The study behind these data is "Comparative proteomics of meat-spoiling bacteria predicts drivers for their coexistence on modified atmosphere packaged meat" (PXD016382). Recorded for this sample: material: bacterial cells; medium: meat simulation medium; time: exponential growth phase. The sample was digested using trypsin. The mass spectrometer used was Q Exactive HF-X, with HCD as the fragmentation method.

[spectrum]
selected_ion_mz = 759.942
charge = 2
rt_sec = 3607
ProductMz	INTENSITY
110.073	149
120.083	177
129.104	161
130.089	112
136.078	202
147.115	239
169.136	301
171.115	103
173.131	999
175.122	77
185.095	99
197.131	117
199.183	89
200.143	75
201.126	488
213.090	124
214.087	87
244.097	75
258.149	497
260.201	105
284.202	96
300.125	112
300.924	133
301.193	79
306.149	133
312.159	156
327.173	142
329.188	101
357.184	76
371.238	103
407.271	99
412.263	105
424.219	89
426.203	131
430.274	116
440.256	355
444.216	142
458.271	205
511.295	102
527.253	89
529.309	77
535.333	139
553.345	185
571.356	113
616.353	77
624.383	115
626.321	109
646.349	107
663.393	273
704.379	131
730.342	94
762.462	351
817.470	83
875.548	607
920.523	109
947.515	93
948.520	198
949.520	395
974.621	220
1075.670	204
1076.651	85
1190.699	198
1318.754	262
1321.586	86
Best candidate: SLGADTVLVQQFLK
Reliability: near certain, 99%
Share of listed intensity explained: 54%
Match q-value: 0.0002
Protein: Cyclic-di-AMP phosphodiesterase (cdnD, A0A1D2KFL5)
Protein positions: 524-537
Protein's organism: Brochothrix thermosphacta
Order not fixed by the main ion series: S1-L2
Explained peaks: 173.131 a2 | 875.548 y7 | 258.149 b3 | 201.126 b2 | 762.462 y6 | 663.393 y5 | 1318.754 y12 | 147.115 y1 | 974.621 y8 | 1075.670 y9 | 1190.699 y10 | 120.083 F immonium | 129.104 y1-H2O | 444.216 b5 | 535.333 y4 | 426.203 b5-H2O | 130.089 y1-NH3 | 626.321 b7-H2O | 260.201 y2 | 171.115 internal LG | 329.188 b4 | 407.271 y3 | 527.253 b6-H2O | 301.193 a4 | 357.184 internal LGAD | 244.097 internal GAD